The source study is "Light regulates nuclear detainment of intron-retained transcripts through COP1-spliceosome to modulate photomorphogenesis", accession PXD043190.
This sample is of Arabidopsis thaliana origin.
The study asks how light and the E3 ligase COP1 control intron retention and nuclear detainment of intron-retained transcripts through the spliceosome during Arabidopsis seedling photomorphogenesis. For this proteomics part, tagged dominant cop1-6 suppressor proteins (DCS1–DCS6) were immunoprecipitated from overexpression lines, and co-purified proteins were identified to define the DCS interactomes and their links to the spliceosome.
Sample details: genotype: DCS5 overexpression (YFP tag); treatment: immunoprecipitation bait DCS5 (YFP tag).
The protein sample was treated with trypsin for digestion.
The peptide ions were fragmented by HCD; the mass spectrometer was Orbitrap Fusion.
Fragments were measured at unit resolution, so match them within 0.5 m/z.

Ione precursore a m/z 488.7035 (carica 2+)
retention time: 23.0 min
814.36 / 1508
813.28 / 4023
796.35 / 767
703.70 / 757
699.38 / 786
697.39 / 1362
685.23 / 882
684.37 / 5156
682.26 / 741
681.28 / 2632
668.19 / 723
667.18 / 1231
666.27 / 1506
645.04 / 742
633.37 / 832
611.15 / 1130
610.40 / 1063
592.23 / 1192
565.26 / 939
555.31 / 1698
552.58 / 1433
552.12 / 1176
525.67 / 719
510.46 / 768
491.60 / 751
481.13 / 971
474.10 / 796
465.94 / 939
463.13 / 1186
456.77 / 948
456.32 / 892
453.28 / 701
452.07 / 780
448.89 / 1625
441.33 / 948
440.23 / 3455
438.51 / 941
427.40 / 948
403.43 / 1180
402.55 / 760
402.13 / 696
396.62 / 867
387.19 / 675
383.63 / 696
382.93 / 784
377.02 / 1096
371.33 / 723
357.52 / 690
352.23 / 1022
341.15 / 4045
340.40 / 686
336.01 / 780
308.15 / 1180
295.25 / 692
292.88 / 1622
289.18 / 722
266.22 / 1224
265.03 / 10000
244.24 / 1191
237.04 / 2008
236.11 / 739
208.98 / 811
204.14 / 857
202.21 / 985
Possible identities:
#1 YEEDVHAN (prob. 99%)
Mods: none | Precursor mass error: -1.0 ppm | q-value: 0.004 | Neutral mass: 975.392 Da
Ion assignments: 265.03: a2, 684.37: y6, 341.15: y3, 813.28: y7, 440.23: y4, 555.31: y5, 814.36: y7+i, 666.27: y6-H2O, 441.33: y4+i, 685.23: y6+i, 204.14: y2, 796.35: y7-NH3